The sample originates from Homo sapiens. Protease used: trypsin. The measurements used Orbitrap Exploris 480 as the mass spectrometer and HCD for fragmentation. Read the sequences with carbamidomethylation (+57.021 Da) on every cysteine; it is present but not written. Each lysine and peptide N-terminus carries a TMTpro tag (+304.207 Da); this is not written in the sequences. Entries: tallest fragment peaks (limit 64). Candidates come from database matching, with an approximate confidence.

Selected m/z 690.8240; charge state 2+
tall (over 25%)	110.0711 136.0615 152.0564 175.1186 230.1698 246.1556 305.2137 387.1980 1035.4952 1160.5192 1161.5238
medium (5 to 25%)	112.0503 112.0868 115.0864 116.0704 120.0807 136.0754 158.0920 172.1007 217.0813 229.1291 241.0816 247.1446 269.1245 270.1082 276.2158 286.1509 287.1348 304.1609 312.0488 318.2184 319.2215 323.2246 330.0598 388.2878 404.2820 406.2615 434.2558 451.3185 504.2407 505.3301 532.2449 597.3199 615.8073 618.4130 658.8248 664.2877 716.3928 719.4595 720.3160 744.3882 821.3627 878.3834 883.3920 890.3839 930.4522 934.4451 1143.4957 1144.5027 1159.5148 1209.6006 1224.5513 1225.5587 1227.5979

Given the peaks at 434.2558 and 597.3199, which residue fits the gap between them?
With a residue mass of 163.0633, tyrosine (Y) matches the gap of 163.0641.

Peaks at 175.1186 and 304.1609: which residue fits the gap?
Here the gap is 129.0423, a match for glutamate (E) with its residue mass of 129.0426.

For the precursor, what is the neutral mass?
1379.633 Da, where the mass equals 2 times (m/z − 1.00728).

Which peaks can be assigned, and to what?
- 175.12: y1 +R
- 304.16: y2 +E
- 434.26: b1 +E
- 597.32: b2 +Y
- 744.39: b3 +F
- 930.45: b5 +AD
- 158.09: y1-NH3
- 286.15: y2-H2O
- 287.13: y2-NH3
- 387.20: y3-CH4SO
- 883.39: y7-CH4SO
- 406.26: a1
- 716.39: a3
- 658.82: p-CH4SO++
- 112.09: Imm-R-NH3
- 120.08: Imm-F
- 136.08: Imm-Y
- 305.21: tag ion

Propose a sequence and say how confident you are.
- EYFADM[Oxidation]ER, 99%

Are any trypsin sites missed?
No missed cleavages.

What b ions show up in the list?
b1, b2, b3 and b5.